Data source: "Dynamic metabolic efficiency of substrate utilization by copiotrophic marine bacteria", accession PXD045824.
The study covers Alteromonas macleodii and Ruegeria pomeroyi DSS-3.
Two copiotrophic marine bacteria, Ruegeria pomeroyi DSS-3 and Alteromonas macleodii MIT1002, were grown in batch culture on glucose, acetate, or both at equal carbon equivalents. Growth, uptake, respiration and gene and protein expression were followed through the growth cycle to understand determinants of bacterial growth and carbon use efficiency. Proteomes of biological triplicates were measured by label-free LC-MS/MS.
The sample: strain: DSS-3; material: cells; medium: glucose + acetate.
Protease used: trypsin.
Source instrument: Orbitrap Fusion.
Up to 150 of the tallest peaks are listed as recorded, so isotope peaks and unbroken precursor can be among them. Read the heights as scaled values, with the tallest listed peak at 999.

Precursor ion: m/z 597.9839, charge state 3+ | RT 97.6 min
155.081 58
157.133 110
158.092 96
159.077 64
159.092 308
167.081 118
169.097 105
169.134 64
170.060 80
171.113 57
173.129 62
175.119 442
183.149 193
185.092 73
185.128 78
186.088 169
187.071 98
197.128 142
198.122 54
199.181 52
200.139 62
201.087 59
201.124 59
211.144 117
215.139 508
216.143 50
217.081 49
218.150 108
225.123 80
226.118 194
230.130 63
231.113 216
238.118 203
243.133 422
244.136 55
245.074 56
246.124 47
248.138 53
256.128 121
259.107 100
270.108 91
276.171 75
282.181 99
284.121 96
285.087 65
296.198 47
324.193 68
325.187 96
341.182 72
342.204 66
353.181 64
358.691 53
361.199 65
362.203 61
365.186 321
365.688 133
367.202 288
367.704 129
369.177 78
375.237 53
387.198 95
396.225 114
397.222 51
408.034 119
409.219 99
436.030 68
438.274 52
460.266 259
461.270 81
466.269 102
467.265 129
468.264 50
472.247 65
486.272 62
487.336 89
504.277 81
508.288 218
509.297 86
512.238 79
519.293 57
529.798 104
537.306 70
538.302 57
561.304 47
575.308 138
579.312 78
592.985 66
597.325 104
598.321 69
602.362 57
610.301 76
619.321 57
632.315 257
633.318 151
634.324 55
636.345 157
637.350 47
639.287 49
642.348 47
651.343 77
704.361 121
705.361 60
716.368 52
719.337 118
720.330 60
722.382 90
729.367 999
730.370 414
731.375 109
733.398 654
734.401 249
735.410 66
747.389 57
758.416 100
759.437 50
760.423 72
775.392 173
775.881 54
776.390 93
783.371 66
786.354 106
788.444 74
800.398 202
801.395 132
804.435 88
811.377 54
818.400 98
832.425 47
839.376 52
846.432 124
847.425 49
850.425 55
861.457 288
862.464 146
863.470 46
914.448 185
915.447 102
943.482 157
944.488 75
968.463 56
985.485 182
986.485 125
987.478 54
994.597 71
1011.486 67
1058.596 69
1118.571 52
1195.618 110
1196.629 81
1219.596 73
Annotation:
ion	m/z
y_1-NH3+	158.09
Imm-W	159.09
y_1+	175.12
a_2+	215.14
a_2+ M+1	216.14
b_2-H2O+	225.12
int. APG	226.12
int. PSA-H2O	238.12
b_2+	243.13
b_2+ M+1	244.14
int. PSA	256.13
int. PGD	270.11
int. API	282.18
b_3-H2O+	324.19
b_3+	342.20
int. PSAP	353.18
y_2+	361.20
y_6++	365.19
y_6++ M+1	365.69
int. PGDV	369.18
int. PIAN	396.23
y_3+	460.27
y_3+ M+1	461.27
int. PSAPI	466.27
int. PSAPIA	537.31
b_6-H2O+	579.31
y_5+	632.32
y_5+ M+1	633.32
y_5+ M+2	634.32
y_6+	729.37
y_6+ M+1	730.37
y_6+ M+2	731.38
y_7-NH3+	783.37
y_7+	800.40
y_7+ M+1	801.40
y_8+	914.45
y_8+ M+1	915.45
y_9-NH3+	968.46
y_9+	985.49
y_9+ M+1	986.49
y_11+	1195.62
y_11+ M+1	1196.63
Sequence: EIVPSAPIANAPGDVWR, 99%
Mods: none; Molecular formula: C81H126N22O24; Mass error: -0.9 ppm; Bonds covered: 11 of 16; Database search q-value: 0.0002; Source protein: Beta-lactamase, putative (SPO3636, Q5LMC8); Observed mass: 1790.930 Da; Order not fixed by the main ion series: E1-I2, P4-A6, P7-I8, G13-D14